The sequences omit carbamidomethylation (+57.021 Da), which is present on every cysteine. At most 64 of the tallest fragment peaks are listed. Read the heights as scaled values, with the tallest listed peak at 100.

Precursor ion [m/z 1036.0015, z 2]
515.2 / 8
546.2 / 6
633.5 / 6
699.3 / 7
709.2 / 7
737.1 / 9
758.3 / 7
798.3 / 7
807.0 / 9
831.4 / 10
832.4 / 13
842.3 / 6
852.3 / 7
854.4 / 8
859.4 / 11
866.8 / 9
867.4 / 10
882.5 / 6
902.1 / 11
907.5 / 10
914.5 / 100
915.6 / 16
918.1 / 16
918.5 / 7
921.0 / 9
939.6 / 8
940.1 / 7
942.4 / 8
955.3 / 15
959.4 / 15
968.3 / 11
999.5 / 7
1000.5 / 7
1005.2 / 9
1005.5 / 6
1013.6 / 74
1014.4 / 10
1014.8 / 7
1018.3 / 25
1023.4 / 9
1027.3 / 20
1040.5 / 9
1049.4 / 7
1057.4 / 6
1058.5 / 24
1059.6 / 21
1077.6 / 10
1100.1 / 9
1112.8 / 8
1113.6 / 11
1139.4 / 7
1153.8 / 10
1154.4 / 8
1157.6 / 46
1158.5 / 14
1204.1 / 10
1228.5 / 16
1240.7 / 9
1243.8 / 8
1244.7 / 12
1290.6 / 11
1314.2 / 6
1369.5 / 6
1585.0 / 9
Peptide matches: {"DFTYTEAMVVPTQQLAEK": "90%"}
Theoretical neutral mass: 2069.9980 Da
Precursor mass error: -4.6 ppm
Explained intensity: 44%
Cleavages seen: 5 of 17
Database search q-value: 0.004
Organism: Prymnesium parvum
Neutral mass: 2069.988 Da
Residues whose order the peaks leave open: D1-T3, Y4-A7, P11-K18
Matched peaks:
515.2 / 8 ?
546.2 / 6 ?
633.5 / 6 ?
699.3 / 7 ?
709.2 / 7 ?
737.1 / 9 ?
758.3 / 7 ?
798.3 / 7 ?
807.0 / 9 ?
831.4 / 10 ?
832.4 / 13 ?
842.3 / 6 ?
852.3 / 7 ?
854.4 / 8 y15++
859.4 / 11 ?
866.8 / 9 ?
867.4 / 10 ?
882.5 / 6 ?
902.1 / 11 ?
907.5 / 10 ?
914.5 / 100 y8+
915.6 / 16 y8+ M+1
918.1 / 16 ?
918.5 / 7 ?
921.0 / 9 ?
939.6 / 8 ?
940.1 / 7 ?
942.4 / 8 b8-NH3+
955.3 / 15 ?
959.4 / 15 b8+
968.3 / 11 ?
999.5 / 7 ?
1000.5 / 7 ?
1005.2 / 9 ?
1005.5 / 6 ?
1013.6 / 74 y9+
1014.4 / 10 ?
1014.8 / 7 ?
1018.3 / 25 ?
1023.4 / 9 ?
1027.3 / 20 precursor-H2O++
1040.5 / 9 b9-H2O+
1049.4 / 7 ?
1057.4 / 6 ?
1058.5 / 24 b9+
1059.6 / 21 b9+ M+1
1077.6 / 10 ?
1100.1 / 9 ?
1112.8 / 8 y10+
1113.6 / 11 ?
1139.4 / 7 ?
1153.8 / 10 ?
1154.4 / 8 ?
1157.6 / 46 b10+
1158.5 / 14 b10+ M+1
1204.1 / 10 ?
1228.5 / 16 ?
1240.7 / 9 ?
1243.8 / 8 y11+
1244.7 / 12 ?
1290.6 / 11 ?
1314.2 / 6 ?
1369.5 / 6 ?
1585.0 / 9 ?

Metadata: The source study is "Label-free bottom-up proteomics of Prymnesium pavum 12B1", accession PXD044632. Organism: Prymnesium parvum. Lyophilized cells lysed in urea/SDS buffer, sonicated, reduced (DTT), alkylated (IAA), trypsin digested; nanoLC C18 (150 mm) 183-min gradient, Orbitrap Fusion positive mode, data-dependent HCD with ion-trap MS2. Recorded for this sample: strain: 12B1; material: lyophilized cell pellet; extract: tryptic peptides (urea/SDS lysate). The enzyme used for digestion was trypsin. Spectra from Orbitrap Fusion, fragmentation method CID. Fragment m/z values are accurate only to about 0.5.